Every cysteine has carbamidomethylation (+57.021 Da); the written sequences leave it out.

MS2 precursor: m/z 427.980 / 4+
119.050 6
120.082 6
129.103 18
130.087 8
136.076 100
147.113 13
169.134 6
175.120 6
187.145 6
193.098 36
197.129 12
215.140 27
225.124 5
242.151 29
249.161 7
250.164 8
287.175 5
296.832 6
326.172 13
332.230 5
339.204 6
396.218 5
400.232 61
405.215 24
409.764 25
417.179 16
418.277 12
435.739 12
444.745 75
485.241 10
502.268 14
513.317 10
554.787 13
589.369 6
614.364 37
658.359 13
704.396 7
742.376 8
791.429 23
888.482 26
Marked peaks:
136.076 imm. Y
444.745 y8^2+
242.151 b2
888.482 y8
405.215 b3
791.429 y7
129.103 y1-18
502.268 b4
147.113 y1
554.787 y10^2+
658.359 b6
435.739 y8-18^2+
197.129 y5^3+
485.241 b4-17
130.087 y1-17
704.396 y6
296.832 y8^3+
589.369 y5
396.218 y7^2+
332.230 y3
225.124 b2-17
Top candidate: LQYPVGYPSDKEGKK
Est. probability: 99%
Lower-ranked matches: none in contention
Share of listed intensity explained: 58% | Backbone bonds with an ion: 11 of 14 | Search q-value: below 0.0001 | Protein's organism: Bos taurus

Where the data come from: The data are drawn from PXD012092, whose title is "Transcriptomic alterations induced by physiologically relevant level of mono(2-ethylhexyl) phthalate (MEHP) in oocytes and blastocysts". The sample material stems from Bos taurus. Pooled oocytes lysed in 8 M urea, reduced, alkylated, trypsin digested, desalted on Oasis HLB; nanoAcquity UPLC with a T3 HSS C18 column and a 155 min gradient; Q Exactive HF, DDA Top20. Recorded for this sample: material: in vitro matured oocytes (pool of 200). Proteolytic enzyme: trypsin.